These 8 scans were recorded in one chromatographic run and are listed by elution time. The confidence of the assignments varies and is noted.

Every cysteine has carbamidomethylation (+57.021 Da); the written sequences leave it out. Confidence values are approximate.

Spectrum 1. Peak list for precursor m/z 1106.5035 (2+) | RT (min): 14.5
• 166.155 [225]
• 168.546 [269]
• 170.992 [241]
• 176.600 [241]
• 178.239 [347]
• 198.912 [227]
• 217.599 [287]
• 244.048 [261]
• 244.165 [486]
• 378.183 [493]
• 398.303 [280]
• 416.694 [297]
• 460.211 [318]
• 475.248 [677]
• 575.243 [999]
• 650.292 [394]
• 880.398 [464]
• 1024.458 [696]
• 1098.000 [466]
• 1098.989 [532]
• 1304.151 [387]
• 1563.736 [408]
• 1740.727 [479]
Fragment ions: 378.183 -> y3 +CAK, 650.292 -> y6 +GSQ, 880.398 -> y8 +TE, 460.211 -> b4, 575.243 -> b5 +D, 1024.458 -> b18-H2O 2+, 1098.000 -> precursor-NH3 2+
Assignment: RSSEDKQEMLQTEGSQCAK
Certainty: highly likely, 90%
Precursor mass error: +1.3 ppm
Neutral mass: 2210.992 Da

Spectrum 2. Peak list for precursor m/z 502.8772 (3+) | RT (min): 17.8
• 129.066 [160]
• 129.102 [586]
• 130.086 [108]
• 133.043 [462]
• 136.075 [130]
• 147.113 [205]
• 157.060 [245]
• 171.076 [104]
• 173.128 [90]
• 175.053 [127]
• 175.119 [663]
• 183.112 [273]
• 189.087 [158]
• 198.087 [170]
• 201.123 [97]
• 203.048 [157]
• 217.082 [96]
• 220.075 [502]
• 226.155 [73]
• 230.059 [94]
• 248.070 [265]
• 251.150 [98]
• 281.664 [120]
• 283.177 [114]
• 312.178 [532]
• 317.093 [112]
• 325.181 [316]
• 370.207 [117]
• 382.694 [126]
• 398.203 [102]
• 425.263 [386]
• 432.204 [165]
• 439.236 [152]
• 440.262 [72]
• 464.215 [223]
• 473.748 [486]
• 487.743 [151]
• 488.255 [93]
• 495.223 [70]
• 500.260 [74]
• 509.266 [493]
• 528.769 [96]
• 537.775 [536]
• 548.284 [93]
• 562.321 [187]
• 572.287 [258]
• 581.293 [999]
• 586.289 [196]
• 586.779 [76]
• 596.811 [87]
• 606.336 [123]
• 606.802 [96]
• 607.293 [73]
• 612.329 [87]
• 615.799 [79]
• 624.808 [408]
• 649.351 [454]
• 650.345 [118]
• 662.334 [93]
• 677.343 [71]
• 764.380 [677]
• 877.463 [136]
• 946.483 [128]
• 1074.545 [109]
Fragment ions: 175.119 -> y1 +R, 312.178 -> y2 +H, 425.263 -> y3 +L, 562.321 -> y4 +H, 281.664 -> y4 2+, 649.351 -> y5 +S, 325.181 -> y5 2+, 764.380 -> y6 +D, 382.694 -> y6 2+, 877.463 -> y7 +L, 439.236 -> y7 2+, 248.070 -> b2 +CS, 946.483 -> y8-H3PO4, 473.748 -> y8-H3PO4 2+, 509.266 -> y9-H3PO4 2+, 1074.545 -> y10-H3PO4, 537.775 -> y10-H3PO4 2+, 581.293 -> y11-H3PO4 2+, 624.808 -> y12-H3PO4 2+, 230.059 -> b2-H2O, 317.093 -> b3-H2O, 133.043 -> a1, 220.075 -> a2, 129.066 -> internal GA, 251.150 -> internal HL
Assignment: CSSGAS[Phospho]LDSHLHR
Certainty: almost certain, 99%
Precursor mass error: +1.0 ppm
Neutral mass: 1505.610 Da

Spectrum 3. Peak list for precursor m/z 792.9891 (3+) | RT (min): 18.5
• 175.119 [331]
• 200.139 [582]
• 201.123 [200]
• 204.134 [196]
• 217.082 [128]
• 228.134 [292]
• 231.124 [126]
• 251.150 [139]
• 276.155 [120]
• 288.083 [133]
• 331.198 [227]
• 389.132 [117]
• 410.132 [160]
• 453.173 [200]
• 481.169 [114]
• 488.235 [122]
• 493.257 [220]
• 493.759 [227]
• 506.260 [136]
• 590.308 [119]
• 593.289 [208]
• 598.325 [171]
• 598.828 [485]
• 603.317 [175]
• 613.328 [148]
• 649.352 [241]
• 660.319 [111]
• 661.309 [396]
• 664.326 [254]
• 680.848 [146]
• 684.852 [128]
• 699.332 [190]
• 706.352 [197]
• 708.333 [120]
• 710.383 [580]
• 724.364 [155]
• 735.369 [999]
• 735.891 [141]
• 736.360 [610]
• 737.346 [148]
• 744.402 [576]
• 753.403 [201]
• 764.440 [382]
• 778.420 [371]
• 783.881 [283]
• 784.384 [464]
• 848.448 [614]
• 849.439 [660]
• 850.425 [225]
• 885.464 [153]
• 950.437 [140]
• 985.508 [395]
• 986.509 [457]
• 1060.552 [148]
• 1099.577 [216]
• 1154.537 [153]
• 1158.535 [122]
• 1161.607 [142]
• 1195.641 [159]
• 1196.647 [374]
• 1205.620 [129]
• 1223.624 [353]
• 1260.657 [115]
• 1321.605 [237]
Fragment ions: 331.198 -> y3 +PSK, 660.319 -> y6 +AEE, 885.464 -> y8 +PK, 1321.605 -> y12, 661.309 -> y12 2+, 1223.624 -> y12-H3PO4
Assignment: EGDGS[Phospho]ATTDAAPATS[Phospho]PKAEEPSK
Certainty: less likely, 30%
Close rivals: EGDGSAT[Phospho]TDAAPATS[Phospho]PKAEEPSK (less likely, 15%); EGDGSATT[Phospho]DAAPATS[Phospho]PKAEEPSK (less likely, 5%); EGDGS[Phospho]ATTDAAPAT[Phospho]SPKAEEPSK (less likely, 5%)
Neutral mass: 2375.945 Da
Another precursor seems to contribute: GDDTPLHLAASHGHR/2 at m/z 792.39, with 175.119 -> y1, 288.083 -> b3, 389.132 -> b4, 506.260 -> y4, 593.289 -> y5, 664.326 -> y6, 735.369 -> y7, 848.448 -> y8, 985.508 -> y9, 1195.641 -> y11

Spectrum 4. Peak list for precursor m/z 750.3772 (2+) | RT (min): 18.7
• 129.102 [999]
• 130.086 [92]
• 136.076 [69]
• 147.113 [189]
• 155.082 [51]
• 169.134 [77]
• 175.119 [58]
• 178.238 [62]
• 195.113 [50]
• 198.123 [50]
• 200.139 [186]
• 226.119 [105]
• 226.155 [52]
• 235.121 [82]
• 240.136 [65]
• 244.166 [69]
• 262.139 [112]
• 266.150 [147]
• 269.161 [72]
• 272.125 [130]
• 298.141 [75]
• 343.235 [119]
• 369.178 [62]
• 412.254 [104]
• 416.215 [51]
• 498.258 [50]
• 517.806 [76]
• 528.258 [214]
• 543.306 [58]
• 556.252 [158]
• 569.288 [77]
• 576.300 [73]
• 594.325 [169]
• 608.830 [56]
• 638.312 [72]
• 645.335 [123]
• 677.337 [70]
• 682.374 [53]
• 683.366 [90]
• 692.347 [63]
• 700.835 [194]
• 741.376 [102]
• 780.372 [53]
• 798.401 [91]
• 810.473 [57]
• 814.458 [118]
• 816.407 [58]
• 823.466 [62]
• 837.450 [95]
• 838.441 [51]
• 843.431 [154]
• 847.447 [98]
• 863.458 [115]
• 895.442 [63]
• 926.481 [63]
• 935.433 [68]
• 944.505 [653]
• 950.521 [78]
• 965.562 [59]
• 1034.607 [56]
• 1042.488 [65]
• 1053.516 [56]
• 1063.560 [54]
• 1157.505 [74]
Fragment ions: 147.113 -> y1 +K, 262.139 -> y2 +D, 576.300 -> y5 +EGK, 847.447 -> y8 +GLT, 944.505 -> y9 +P, 272.125 -> b3 +AAE, 556.252 -> b5 +FH, 129.102 -> y1-H2O, 130.086 -> y1-NH3, 1063.560 -> y10-H2O, 528.258 -> a5, 741.376 -> precursor-H2O 2+, 416.215 -> internal TEGK, 498.258 -> internal PGLTE
Assignment: AAEFHPGLTEGKDK
Certainty: almost certain, 99%
Precursor mass error: -1.2 ppm
Neutral mass: 1498.740 Da

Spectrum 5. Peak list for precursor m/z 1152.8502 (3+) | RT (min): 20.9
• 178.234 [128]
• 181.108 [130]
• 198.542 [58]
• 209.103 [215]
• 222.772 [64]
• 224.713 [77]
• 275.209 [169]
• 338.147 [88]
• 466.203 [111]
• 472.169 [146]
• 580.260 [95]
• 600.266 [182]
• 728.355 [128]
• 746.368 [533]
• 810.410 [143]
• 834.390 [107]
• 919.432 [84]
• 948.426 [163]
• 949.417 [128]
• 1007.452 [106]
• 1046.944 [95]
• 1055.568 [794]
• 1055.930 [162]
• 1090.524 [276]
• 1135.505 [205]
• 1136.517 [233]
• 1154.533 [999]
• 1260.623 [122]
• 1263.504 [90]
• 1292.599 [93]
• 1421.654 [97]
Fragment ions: 275.209 -> y2 +KK, 746.368 -> y7, 1260.623 -> y13, 209.103 -> b2 +HA, 338.147 -> b3 +E, 466.203 -> b4 +Q, 948.426 -> b9, 728.355 -> y7-H2O, 181.108 -> a2, 472.169 -> internal PSDGD, 600.266 -> internal PSDGDK
Assignment: HAEQNGPVDGQGDNPGSQAAEHGADTAVPSDGDKK
Certainty: about even, 60%
Neutral mass: 3455.529 Da

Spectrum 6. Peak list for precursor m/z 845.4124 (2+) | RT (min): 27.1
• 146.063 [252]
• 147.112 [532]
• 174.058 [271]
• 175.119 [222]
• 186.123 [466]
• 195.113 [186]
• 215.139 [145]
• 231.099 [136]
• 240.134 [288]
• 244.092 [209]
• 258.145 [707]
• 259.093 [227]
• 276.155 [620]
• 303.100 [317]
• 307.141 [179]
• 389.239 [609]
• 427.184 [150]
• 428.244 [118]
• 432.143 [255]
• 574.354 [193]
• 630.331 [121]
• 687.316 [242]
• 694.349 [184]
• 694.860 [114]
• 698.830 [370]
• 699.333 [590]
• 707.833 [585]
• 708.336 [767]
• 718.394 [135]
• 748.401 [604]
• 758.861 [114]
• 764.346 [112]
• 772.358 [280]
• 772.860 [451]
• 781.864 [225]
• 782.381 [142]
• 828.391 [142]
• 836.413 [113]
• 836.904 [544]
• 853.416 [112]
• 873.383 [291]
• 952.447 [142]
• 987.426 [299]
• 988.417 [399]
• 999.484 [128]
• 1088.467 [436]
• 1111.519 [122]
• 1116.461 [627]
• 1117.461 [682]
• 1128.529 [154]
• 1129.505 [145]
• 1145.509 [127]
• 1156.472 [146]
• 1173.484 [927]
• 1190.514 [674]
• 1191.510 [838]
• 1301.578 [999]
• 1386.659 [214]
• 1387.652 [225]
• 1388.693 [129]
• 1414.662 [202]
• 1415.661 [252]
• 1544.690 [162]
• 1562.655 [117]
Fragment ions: 147.112 -> y1 +K, 276.155 -> y2 +E, 389.239 -> y3 +L, 574.354 -> y5 +GK, 174.058 -> b1 +[Acetyl]-M, 303.100 -> b2 +E, 432.143 -> b3 +E, 687.316 -> b5 +VR, 873.383 -> b7 +GE, 987.426 -> b8 +N, 1116.461 -> b9 +E, 1173.484 -> b10 +G, 1301.578 -> b11 +K, 1414.662 -> b12 +L, 707.833 -> b12 2+, 772.358 -> b13 2+ +E, 258.145 -> y2-H2O, 698.830 -> b12-H2O 2+, 146.063 -> a1, 1088.467 -> a9, 1386.659 -> a12, 836.904 -> precursor-NH3 2+, 186.123 -> internal GK, 231.099 -> internal EE-CO, 244.092 -> internal EN, 259.093 -> internal EE, 699.333 -> b12-H2O 2+ M+1, 708.336 -> b12 2+ M+1, 772.860 -> b13 2+ M+1, 1117.461 -> b9 M+1, 1387.652 -> a12 M+1, 1415.661 -> b12 M+1
Assignment: [Acetyl]-MEEVRGENEGKLEK
Certainty: almost certain, 99%
Precursor mass error: +3.7 ppm
Neutral mass: 1688.810 Da

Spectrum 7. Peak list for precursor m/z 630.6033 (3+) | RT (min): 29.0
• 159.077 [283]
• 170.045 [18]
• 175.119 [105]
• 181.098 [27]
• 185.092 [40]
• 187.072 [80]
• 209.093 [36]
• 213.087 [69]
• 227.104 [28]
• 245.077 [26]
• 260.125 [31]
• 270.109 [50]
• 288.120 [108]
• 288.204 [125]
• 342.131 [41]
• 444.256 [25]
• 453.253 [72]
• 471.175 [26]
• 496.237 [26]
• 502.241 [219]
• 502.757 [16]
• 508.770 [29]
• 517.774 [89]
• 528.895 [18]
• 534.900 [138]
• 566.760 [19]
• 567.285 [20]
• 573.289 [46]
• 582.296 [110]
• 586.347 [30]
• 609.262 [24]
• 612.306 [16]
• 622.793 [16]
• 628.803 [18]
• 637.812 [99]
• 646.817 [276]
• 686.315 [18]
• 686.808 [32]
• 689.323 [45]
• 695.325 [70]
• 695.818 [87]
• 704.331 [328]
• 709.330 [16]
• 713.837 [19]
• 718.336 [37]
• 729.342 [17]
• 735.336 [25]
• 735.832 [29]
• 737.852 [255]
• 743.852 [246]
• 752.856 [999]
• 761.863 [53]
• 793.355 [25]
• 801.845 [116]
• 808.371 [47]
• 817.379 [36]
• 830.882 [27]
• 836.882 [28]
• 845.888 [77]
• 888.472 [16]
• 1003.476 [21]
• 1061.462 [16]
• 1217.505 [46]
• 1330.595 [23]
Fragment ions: 175.119 -> y1 +R, 288.204 -> y2 +I, 1003.476 -> y8, 502.241 -> y8 2+, 566.760 -> y9 2+ +E, 801.845 -> y13 2+, 534.900 -> y13 3+, 159.077 -> b2 +TG, 288.120 -> b3 +E, 444.256 -> y4-H3PO4, 453.253 -> y8-H3PO4 2+, 517.774 -> y9-H3PO4 2+, 582.296 -> y10-H3PO4 2+, 646.817 -> y11-H3PO4 2+, 704.331 -> y12-H3PO4 2+, 752.856 -> y13-H3PO4 2+, 817.379 -> y14-H3PO4 2+, 845.888 -> y15-H3PO4 2+, 270.109 -> b3-H2O, 260.125 -> a3, 185.092 -> internal PD-CO, 187.072 -> internal GE, 209.093 -> internal EP-H2O, 213.087 -> internal PD, 227.104 -> internal EP, 245.077 -> internal DE, 342.131 -> internal EPD, 471.175 -> internal EPDE
Assignment: TGEPDEEEGTFRSS[Phospho]IR
Certainty: about even, 60%
Close rivals: TGEPDEEEGTFRS[Phospho]SIR (less likely, 30%); TGEPDEEEGT[Phospho]FRSSIR (less likely, 10%)
Neutral mass: 1888.788 Da

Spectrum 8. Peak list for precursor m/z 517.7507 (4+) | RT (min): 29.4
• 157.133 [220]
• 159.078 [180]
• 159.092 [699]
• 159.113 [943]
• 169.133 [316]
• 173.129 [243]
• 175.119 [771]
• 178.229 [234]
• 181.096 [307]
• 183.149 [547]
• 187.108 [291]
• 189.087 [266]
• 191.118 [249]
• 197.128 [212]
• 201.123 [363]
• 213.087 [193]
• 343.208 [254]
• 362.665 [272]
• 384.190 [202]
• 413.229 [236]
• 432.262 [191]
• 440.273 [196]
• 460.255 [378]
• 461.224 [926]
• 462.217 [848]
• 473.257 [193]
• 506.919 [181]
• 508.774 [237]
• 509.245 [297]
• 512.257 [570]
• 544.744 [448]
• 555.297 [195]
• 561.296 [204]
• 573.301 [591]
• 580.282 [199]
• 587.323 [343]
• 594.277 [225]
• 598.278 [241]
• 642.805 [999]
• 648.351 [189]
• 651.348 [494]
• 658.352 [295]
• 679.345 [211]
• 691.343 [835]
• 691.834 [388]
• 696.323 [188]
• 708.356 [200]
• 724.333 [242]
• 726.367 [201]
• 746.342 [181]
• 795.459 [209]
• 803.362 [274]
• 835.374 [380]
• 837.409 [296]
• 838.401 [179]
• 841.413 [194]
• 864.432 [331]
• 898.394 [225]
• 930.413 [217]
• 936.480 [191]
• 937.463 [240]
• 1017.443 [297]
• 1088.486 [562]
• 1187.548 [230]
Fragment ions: 175.119 -> y1 +R, 440.273 -> y3 +KH, 555.297 -> y4 +D, 930.413 -> y7 +EDM, 1017.443 -> y8 +S, 1088.486 -> y9 +A, 544.744 -> y9 2+, 1187.548 -> y10 +V, 594.277 -> y10 2+, 642.805 -> y11 2+ +P, 461.224 -> y12 3+ +P, 598.278 -> b6-H2O
Assignment: QSESIAAPPVASEDMDKHR
Certainty: almost certain, 99%
Precursor mass error: +2.2 ppm
Neutral mass: 2066.974 Da

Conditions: Species of origin: Mus musculus. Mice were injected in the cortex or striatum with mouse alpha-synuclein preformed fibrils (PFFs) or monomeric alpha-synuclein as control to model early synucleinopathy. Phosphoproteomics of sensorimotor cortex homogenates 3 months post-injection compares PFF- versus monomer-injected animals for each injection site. Sample conditions: strain: C57; material: sensorimotor cortex homogenate; treatment: alpha-synuclein preformed fibrils; time: 3 months post-injection; extract: phosphopeptide enrichment (PolyMAC). Enzymatic digestion was performed using trypsin. Which instrument and fragmentation? Orbitrap Fusion Lumos and HCD.